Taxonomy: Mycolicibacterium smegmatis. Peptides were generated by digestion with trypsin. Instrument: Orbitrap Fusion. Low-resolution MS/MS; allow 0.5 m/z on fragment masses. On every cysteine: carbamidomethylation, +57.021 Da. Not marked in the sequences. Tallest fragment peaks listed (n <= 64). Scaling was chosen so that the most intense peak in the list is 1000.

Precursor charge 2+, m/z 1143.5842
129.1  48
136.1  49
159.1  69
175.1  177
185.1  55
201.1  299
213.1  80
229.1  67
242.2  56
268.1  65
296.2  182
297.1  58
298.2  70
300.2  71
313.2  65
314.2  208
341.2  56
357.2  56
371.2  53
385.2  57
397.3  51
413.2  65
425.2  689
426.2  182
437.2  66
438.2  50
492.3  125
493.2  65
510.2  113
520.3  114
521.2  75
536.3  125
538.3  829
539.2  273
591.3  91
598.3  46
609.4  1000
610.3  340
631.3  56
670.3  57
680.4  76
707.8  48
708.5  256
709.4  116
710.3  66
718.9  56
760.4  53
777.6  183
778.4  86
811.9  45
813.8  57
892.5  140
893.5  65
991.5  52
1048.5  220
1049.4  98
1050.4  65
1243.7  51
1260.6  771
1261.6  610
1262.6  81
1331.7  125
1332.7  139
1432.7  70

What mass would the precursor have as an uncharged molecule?
The value is 2285.154 Da, the product of (m/z − 1.00728) and 2.

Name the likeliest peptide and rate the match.
QLAELAVETAPDGVDLQVFDR [firm]

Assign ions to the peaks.
| m/z | ion |
|---|---|
| 175.1 | y1 |
| 242.2 | b2 |
| 296.2 | b3-NH3 |
| 313.2 | b3 |
| 425.2 | b4-NH3 |
| 426.2 | b4-NH3 13C |
| 437.2 | y3 |
| 536.3 | y4 |
| 538.3 | b5-NH3 |
| 539.2 | b5-NH3 13C |
| 609.4 | b6-NH3 |
| 610.3 | b6-NH3 13C |
| 707.8 | y13-H2O^2 |
| 708.5 | b7-NH3 |
| 709.4 | b7-NH3 13C |
| 760.4 | y6-NH3 |
| 777.6 | y6 |
| 892.5 | y7 |
| 893.5 | y7 13C |
| 991.5 | y8 |
| 1048.5 | y9 |
| 1049.4 | y9 13C |
| 1243.7 | y11-NH3 |
| 1260.6 | y11 |
| 1261.6 | y11 13C |
| 1331.7 | y12 |
| 1432.7 | y13 |